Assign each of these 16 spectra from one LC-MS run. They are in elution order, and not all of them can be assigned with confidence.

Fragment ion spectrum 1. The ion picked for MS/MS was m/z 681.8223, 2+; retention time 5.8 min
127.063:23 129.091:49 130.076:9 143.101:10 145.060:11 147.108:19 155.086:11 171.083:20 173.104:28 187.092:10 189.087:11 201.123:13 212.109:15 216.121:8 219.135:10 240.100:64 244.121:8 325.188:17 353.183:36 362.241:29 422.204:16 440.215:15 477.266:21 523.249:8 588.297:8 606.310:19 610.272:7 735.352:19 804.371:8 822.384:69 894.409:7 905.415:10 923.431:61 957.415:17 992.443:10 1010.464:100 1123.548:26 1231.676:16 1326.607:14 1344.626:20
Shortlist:
* EQLSTSEEN(-nh3)SKK (prob. 0.40)
* none of these (prob. 0.60)
Precursor neutral mass: 1361.630 Da
Fragment matches: {"240.100": "b2-18", "353.183": "b3-18", "362.241": "y3", "440.215": "b4-18", "588.297": "y5", "804.371": "y7", "905.415": "y8", "992.443": "y9"}

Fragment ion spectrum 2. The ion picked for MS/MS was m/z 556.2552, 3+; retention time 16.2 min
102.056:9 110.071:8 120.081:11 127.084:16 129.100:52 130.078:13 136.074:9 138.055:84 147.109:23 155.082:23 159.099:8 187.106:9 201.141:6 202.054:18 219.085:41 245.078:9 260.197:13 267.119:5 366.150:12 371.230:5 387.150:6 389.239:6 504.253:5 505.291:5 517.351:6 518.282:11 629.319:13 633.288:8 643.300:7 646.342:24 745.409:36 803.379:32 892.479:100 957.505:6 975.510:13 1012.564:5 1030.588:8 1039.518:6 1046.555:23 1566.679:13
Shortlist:
* VDEEDFKPSDDELK at M+1 (prob. 0.90)
Theoretical neutral mass: 1664.7417 Da | Matched intensity: 14% | Precursor neutral mass: 1665.744 Da (M+1 peak)
Fragment matches: {"102.056": "immonium E", "120.081": "immonium F", "187.106": "a2", "260.197": "y2", "371.230": "y3-18", "389.239": "y3", "803.379": "y7", "1566.679": "y13"}

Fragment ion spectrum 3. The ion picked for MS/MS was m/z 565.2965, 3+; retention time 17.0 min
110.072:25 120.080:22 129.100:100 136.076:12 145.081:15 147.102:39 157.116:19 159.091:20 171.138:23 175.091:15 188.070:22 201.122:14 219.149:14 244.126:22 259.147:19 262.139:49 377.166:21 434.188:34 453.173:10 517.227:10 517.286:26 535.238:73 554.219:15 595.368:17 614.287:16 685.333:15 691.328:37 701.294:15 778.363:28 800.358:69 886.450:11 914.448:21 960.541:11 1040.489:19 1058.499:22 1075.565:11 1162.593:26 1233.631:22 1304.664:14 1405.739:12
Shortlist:
* SSLTAASDSELQDIKK at M+1 (prob. 0.90)
Theoretical neutral mass: 1691.8578 Da | Matched intensity: 10% | Precursor neutral mass: 1692.868 Da (M+1 peak)
Fragment matches: {"960.541": "y8", "1075.565": "y9", "1162.593": "y10", "1233.631": "y11", "1304.664": "y12", "1405.739": "y13"}

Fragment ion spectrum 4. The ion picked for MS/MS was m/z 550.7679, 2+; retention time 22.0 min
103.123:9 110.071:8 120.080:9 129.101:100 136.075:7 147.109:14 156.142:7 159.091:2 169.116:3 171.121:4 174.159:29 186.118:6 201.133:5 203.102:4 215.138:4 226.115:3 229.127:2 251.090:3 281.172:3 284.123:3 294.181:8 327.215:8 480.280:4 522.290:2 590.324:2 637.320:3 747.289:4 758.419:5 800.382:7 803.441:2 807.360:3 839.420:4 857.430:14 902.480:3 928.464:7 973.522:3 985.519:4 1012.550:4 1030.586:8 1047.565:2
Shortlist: unassigned
Precursor neutral mass: 1099.521 Da

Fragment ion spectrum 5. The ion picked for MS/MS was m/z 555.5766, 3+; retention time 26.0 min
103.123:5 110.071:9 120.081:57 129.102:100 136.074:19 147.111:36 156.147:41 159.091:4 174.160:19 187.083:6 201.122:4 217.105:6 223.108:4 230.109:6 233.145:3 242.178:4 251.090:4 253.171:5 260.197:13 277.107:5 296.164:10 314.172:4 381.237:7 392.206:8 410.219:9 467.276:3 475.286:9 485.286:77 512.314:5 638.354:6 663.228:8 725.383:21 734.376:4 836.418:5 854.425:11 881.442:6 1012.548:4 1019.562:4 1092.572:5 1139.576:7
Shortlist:
* EM(ox)GEEAFESYTQVK at M+1 (prob. 0.90)
Theoretical neutral mass: 1662.7083 Da | Matched intensity: 48% | Precursor neutral mass: 1663.708 Da (M+1 peak)
Fragment matches: {"120.081": "immonium F", "129.102": "y1-18", "136.074": "immonium Y", "147.111": "y1", "475.286": "y4", "638.354": "y5", "663.228": "b6", "725.383": "y6", "836.418": "y7-18", "854.425": "y7"}

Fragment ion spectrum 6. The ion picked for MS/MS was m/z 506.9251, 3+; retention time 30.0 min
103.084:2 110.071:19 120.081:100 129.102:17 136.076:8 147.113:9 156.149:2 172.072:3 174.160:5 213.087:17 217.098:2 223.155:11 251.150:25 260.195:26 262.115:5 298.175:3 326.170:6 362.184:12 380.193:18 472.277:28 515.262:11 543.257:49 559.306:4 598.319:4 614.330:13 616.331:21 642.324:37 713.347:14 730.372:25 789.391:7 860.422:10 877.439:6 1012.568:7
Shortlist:
* HLEYVFNGSPDIK (prob. 0.99)
Theoretical neutral mass: 1517.7514 Da | Matched intensity: 95% | Precursor neutral mass: 1517.753 Da
Fragment matches: {"110.071": "immonium H", "120.081": "immonium F", "129.102": "y1-18", "136.076": "immonium Y", "147.113": "y1", "172.072": "internal-NG", "213.087": "internal-PD", "223.155": "a2", "251.150": "b2", "260.195": "y2", "326.170": "internal-PDI", "362.184": "b3-18", "380.193": "b3", "472.277": "y4", "515.262": "a4", "543.257": "b4", "559.306": "y5", "598.319": "y6-18", "614.330": "a5", "616.331": "y6", "642.324": "b5", "713.347": "y7-17", "730.372": "y7", "789.391": "b6", "860.422": "y8-17", "877.439": "y8"}

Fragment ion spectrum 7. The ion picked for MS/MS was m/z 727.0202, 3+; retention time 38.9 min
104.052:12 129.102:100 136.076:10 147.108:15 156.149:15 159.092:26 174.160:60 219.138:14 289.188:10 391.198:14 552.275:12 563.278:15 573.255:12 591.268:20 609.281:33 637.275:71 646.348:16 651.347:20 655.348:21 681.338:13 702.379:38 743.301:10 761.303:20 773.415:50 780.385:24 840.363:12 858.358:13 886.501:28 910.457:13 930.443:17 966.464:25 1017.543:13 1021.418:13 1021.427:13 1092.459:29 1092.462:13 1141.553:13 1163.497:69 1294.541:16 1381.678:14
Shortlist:
* VHHLVNDDPNAWEVFETR at M+1 (prob. 0.90)
Theoretical neutral mass: 2177.0290 Da | Matched intensity: 14% | Precursor neutral mass: 2178.039 Da (M+1 peak)
Fragment matches: {"159.092": "immonium W", "552.275": "y4", "651.347": "y5", "780.385": "y6", "930.443": "b8", "966.464": "y7", "1141.553": "b10"}

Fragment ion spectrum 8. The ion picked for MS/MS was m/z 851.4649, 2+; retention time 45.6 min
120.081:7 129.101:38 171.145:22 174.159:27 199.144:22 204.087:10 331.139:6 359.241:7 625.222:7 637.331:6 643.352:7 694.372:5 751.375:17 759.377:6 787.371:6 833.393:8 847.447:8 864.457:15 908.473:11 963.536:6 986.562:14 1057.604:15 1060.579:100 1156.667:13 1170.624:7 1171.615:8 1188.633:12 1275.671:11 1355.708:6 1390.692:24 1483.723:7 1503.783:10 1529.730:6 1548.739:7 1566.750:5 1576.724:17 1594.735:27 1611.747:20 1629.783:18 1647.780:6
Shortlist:
* TVDEVVAGGSDIIIVGR at M+2 (prob. 0.60)
* none of these (prob. 0.40)
Precursor neutral mass: 1700.915 Da (M+2 peak)
Fragment matches: {"986.562": "y10", "1057.604": "y11", "1156.667": "y12"}

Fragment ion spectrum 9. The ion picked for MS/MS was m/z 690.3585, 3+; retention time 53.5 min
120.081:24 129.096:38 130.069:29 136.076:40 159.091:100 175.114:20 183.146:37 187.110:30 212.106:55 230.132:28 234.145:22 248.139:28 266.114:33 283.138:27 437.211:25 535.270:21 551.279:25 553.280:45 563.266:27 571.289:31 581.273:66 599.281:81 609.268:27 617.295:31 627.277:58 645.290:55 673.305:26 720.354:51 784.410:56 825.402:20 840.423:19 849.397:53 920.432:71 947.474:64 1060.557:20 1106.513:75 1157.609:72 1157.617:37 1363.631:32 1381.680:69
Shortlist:
* NPAATIWGTPLYWGHAVSK (prob. 0.90)
Theoretical neutral mass: 2068.0530 Da | Matched intensity: 29% | Precursor neutral mass: 2068.054 Da
Fragment matches: {"136.076": "immonium Y", "159.091": "immonium W", "234.145": "y2", "266.114": "b3-17", "283.138": "b3", "437.211": "b5-18", "551.279": "b6-17", "784.410": "y7", "947.474": "y8", "1060.557": "y9", "1157.609": "y10"}

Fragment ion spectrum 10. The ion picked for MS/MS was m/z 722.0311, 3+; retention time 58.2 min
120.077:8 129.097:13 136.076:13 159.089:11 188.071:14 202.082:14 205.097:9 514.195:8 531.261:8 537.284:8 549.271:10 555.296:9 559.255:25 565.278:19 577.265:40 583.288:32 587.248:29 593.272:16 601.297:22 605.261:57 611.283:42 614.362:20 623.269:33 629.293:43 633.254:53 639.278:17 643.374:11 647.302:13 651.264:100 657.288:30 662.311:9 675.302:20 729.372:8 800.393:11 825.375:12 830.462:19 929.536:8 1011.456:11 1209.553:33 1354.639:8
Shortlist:
* GNITDVAIAVPTWYTEEQR at M+1 (prob. 0.60)
* none of these (prob. 0.40)
Precursor neutral mass: 2163.071 Da (M+1 peak)
Fragment matches: {"136.076": "immonium Y", "159.089": "immonium W", "662.311": "y5", "825.375": "y6", "1011.456": "y7", "1209.553": "y9"}

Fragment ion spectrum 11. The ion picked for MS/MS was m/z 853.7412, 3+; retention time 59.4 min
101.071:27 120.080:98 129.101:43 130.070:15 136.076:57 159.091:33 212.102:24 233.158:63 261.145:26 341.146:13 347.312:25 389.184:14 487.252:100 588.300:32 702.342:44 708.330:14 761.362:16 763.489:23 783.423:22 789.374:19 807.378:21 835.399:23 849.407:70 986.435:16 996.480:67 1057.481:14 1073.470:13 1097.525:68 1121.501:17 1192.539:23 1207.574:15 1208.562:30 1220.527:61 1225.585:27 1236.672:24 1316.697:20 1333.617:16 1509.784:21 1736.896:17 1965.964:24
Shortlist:
* FLDM(ox)GKDYYALQTFFNTPNEK at M+1 (prob. 0.90)
Theoretical neutral mass: 2557.1835 Da | Matched intensity: 66% | Precursor neutral mass: 2558.202 Da (M+1 peak)
Fragment matches: {"101.071": "immonium Q", "120.080": "immonium F", "129.101": "y1-18", "130.070": "y2-17(2+)", "136.076": "immonium Y", "212.102": "internal-PN", "341.146": "internal-PNE", "487.252": "y4", "588.300": "y5", "702.342": "y6", "708.330": "b6", "849.407": "y7", "986.435": "b8", "996.480": "y8", "1097.525": "y9", "1192.539": "a10", "1207.574": "y10-18", "1208.562": "y10-17", "1220.527": "b10", "1225.585": "y10", "1333.617": "b11"}

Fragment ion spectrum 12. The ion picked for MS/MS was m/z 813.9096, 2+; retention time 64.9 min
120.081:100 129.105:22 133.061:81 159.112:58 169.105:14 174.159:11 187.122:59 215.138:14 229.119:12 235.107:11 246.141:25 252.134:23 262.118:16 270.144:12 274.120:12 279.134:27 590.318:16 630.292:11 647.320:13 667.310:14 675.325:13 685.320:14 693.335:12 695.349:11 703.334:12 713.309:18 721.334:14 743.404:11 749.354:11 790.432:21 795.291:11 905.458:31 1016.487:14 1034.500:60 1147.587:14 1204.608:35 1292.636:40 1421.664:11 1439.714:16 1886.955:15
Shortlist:
* SVFSGIEDSIDQLSK at M+2 (prob. 0.90)
Theoretical neutral mass: 1623.7992 Da | Matched intensity: 37% | Precursor neutral mass: 1625.805 Da (M+2 peak)
Fragment matches: {"120.081": "immonium F", "159.112": "a2", "590.318": "y5", "790.432": "y7", "905.458": "y8", "1016.487": "y9-18", "1034.500": "y9", "1147.587": "y10", "1204.608": "y11"}

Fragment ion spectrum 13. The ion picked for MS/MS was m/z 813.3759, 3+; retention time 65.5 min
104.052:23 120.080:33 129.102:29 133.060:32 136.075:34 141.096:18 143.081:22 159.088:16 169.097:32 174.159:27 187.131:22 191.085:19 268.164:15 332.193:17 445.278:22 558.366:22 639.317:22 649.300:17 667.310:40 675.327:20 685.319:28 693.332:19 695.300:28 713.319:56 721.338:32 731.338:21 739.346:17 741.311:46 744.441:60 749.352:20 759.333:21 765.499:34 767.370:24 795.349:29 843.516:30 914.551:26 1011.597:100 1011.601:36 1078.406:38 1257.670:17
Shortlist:
* SMPSDNSGGYNADMPAVWLLNAK (prob. 0.90)
Theoretical neutral mass: 2437.1042 Da | Matched intensity: 36% | Precursor neutral mass: 2437.106 Da
Fragment matches: {"104.052": "immonium M", "129.102": "y1-18", "136.075": "immonium Y", "191.085": "a2", "268.164": "internal-PAV", "332.193": "y3", "445.278": "y4", "558.366": "y5", "744.441": "y6", "843.516": "y7", "914.551": "y8", "1011.597": "y9", "1257.670": "y11"}

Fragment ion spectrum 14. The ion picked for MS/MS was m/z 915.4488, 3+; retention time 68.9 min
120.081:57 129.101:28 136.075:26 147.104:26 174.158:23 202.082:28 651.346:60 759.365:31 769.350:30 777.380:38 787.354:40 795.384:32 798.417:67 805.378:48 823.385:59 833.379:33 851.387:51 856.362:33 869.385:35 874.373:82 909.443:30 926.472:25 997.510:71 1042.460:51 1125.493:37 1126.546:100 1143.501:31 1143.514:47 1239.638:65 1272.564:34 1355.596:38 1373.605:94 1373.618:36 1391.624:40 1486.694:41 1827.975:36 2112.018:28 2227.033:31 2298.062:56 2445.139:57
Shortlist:
* N(deam)GHLYSGGSPATFTLIEAQFGGYNLK at M+1 (prob. 0.90)
Theoretical neutral mass: 2742.3289 Da | Matched intensity: 53% | Precursor neutral mass: 2743.325 Da (M+1 peak)
Fragment matches: {"120.081": "immonium F", "129.101": "y1-18", "136.075": "immonium Y", "202.082": "internal-SGG", "651.346": "y6", "798.417": "y7", "856.362": "b9-18", "874.373": "b9", "909.443": "b18(2+)", "926.472": "y8", "997.510": "y9", "1042.460": "b11", "1125.493": "b12-18", "1126.546": "y10", "1143.501": "b12", "1239.638": "y11", "1272.564": "b13-18", "1373.618": "b14-18", "1391.624": "b14", "1486.694": "b15-18"}

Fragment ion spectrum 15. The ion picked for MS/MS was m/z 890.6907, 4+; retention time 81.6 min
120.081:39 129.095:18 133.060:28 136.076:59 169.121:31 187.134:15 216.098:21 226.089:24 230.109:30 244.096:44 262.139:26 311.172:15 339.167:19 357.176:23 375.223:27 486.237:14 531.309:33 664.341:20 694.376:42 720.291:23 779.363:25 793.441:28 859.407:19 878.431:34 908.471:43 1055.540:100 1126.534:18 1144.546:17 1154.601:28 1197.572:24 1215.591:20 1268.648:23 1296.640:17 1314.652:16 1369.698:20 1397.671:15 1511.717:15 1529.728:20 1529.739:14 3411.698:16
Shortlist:
* ENLFFN(deam)HQLAVTNPVSNYTTNVFDVYGVIDK (prob. 0.75)
* ENLFFNHQ(deam)LAVTNPVSNYTTNVFDVYGVIDK (prob. 0.20)
Localization is not certain.
Precursor neutral mass: 3558.734 Da
Fragment matches under the best match: {"120.081": "immonium F", "136.076": "immonium Y", "216.098": "a2", "244.096": "b2", "262.139": "y2", "311.172": "internal-NPV", "339.167": "b3-18", "357.176": "b3", "375.223": "y3", "486.237": "b4-18", "531.309": "y5", "694.376": "y6", "793.441": "y7", "908.471": "y8", "1055.540": "y9", "1126.534": "b9-18", "1144.546": "b9", "1154.601": "y10", "1197.572": "b10-18", "1215.591": "b10", "1268.648": "y11", "1296.640": "b11-18", "1314.652": "b11", "1369.698": "y12", "1397.671": "b12-18", "1511.717": "b13-18", "1529.739": "b13"}

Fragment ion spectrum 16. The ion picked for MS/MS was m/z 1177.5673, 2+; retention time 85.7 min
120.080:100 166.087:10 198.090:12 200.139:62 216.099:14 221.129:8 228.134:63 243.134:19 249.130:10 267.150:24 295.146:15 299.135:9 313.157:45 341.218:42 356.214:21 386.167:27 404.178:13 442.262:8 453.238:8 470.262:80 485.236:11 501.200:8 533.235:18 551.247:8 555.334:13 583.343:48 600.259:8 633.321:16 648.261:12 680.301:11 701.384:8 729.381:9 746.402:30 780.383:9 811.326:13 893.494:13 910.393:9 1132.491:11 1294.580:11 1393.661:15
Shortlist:
* NIIELYFDNGNVVSTNTFFF (prob. 0.90)
Theoretical neutral mass: 2353.1267 Da | Matched intensity: 67% | Precursor neutral mass: 2353.120 Da
Fragment matches: {"120.080": "immonium F", "166.087": "y1", "198.090": "internal-TN-18", "200.139": "a2", "216.099": "internal-TN", "228.134": "b2", "243.134": "internal-IE", "295.146": "y2-18", "313.157": "y2", "341.218": "b3", "404.178": "internal-STNT", "453.238": "b4-17", "470.262": "b4", "583.343": "b5", "729.381": "b6-17", "746.402": "b6", "893.494": "b7"}

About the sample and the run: The protein sample was treated with trypsin for digestion.